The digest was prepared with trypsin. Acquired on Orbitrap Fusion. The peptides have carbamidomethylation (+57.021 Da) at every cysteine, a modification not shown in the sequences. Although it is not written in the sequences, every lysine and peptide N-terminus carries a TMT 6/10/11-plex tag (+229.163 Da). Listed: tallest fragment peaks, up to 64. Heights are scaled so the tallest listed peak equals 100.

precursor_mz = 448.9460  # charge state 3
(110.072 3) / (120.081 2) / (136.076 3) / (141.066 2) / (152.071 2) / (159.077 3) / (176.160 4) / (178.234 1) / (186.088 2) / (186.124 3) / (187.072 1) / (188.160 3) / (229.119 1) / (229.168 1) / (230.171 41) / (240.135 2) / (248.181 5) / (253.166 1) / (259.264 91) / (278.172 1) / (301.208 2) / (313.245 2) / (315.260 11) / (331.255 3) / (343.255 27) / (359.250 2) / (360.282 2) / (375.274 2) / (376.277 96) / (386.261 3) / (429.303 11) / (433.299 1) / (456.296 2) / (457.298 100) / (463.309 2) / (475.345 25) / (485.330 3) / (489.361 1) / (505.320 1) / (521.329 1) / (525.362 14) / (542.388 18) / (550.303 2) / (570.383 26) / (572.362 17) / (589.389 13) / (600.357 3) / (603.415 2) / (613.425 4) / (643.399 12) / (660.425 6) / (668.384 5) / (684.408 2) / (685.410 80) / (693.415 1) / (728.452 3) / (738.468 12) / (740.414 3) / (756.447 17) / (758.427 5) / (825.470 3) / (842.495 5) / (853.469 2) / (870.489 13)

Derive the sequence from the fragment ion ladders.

Precursor: m/z 448.9460; charge: 3+; neutral mass: 1343.816 Da.

Reading from the C-terminal end, the y series starts at water plus a proton (19.018):
y1 376.277: +357.259 = K(+229.16)
y2 475.345: +99.068 = V
y3 589.389: +114.044 = N
y4 660.425: +71.036 = A
What remains between the final y ion and the whole peptide (MH+)? 684.40 = an unread stretch

The b series is read from the N-terminus and starts from a proton (1.007):
b1 343.255: +342.248 = L/I with the terminal +229.16
b2 457.298: +114.043 = N
b3 570.383: +113.085 = L/I
b4 685.410: +115.027 = D
b5 756.447: +71.037 = A
b6 870.489: +114.042 = N
From the end of the b ladder to the whole peptide (MH+, less water): 456.32 = perhaps K(+229.16) + V (order unknown)

Assigned peptide LNIDANVK, theoretical mass 1343.818 Da. The masses do not tell L from I, so that choice is not read from the ladders.

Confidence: 99%
Peaks accounted for:
y1 +K: 376.277
y2 +V: 475.345
y3 +N: 589.389
y4 +A: 660.425
b1 +L: 343.255
b2 +N: 457.298
b3 +I: 570.383
b4 +D: 685.410
b5 +A: 756.447
b6 +N: 870.489
y1-NH3: 359.250
y3-NH3: 572.362
y4-NH3: 643.399
y5-NH3: 758.427
b4-NH3: 668.384
b6-NH3: 853.469
a1: 315.260
a2: 429.303
a3: 542.388
a5: 728.452
a6: 842.495
int DA-CO: 159.077
int AN: 186.088
int DA: 187.072
int ID: 229.119
cleaved tag: 230.171